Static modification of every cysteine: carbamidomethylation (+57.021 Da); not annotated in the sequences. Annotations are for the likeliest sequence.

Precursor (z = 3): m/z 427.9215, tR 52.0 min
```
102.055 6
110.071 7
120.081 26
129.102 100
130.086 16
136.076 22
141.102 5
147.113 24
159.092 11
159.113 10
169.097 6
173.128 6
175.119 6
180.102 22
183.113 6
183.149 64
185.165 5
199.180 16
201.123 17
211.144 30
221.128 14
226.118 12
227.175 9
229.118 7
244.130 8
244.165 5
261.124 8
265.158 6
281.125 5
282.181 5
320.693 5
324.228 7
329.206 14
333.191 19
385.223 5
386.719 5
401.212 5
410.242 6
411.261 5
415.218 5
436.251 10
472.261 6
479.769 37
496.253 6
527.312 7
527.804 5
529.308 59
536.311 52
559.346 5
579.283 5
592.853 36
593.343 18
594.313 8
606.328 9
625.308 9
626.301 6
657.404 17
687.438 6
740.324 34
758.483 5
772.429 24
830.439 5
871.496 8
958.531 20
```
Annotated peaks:
- 147.113: y_1 +K
- 529.308: y_4 +PRE
- 265.158: y_4 2+
- 657.404: y_5 +K
- 329.206: y_5 2+
- 772.429: y_6 +D
- 386.719: y_6 2+
- 871.496: y_7 +V
- 436.251: y_7 2+
- 958.531: y_8 +S
- 479.769: y_8 2+
- 536.311: y_9 2+ +L
- 592.853: y_10 2+ +L
- 211.144: b_2 +PL
- 324.228: b_3 +L
- 411.261: b_4 +S
- 129.102: y_1-H2O
- 130.086: y_1-NH3
- 320.693: y_5-NH3 2+
- 183.149: a_2
- 173.128: internal-LS-CO
- 183.113: internal-LS-H2O
- 199.180: internal-LL-CO
- 201.123: internal-LS
- 227.175: internal-LL
- 244.130: internal-DK
- 415.218: internal-LSVD
- 102.055: imm. E
Best hit: PLLSVDKPREK, probability 99%
Modifications: none
Molecular formula: C57H100N16O17
Calculated mass: 1280.7452 Da
Precursor error: -2.0 ppm
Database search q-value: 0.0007
Order not shown by the fragments: P8-E10

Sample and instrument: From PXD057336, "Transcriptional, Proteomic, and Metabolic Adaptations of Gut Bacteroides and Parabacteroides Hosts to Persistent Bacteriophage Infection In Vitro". Peptides were generated by digestion with trypsin. Mass spectrometer: Orbitrap Exploris 480. Fragmentation method: HCD.